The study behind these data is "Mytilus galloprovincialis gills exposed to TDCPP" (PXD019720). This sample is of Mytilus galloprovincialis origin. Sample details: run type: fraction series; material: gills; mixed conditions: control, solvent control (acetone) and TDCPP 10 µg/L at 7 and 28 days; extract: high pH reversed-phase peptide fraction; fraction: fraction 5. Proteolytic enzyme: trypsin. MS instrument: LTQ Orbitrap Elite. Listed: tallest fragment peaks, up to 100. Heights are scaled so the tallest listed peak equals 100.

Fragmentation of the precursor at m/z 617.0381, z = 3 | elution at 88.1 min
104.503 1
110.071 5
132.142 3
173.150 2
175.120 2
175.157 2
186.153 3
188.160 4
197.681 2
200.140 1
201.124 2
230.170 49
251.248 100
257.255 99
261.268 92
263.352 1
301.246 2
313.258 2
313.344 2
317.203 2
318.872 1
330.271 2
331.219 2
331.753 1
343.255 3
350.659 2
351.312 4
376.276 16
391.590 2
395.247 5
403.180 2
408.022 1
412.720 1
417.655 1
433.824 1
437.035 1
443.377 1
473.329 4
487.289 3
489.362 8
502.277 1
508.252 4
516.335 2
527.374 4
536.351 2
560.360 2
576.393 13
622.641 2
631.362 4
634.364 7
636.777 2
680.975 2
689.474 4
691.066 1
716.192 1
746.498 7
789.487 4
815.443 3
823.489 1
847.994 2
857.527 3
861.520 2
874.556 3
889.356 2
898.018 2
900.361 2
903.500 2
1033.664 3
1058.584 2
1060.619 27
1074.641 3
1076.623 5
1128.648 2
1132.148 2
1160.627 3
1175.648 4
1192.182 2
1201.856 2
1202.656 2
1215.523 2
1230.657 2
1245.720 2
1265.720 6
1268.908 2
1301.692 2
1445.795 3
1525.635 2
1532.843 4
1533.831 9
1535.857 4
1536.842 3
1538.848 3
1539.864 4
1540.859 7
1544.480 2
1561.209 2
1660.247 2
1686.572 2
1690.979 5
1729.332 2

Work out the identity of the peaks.
376.276 → y1
489.362 → y2
576.393 → y3
689.474 → y4
746.498 → y5
874.556 → y6
1060.619 → y8
1175.648 → y9
317.203 → b1
789.487 → b3
395.247 → b3++
1160.627 → b7
857.527 → y6-NH3
230.170 → tag ion

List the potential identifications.
(tmt)-SK(tmt)N(deam)GEQGLSLK(tmt) (0.99)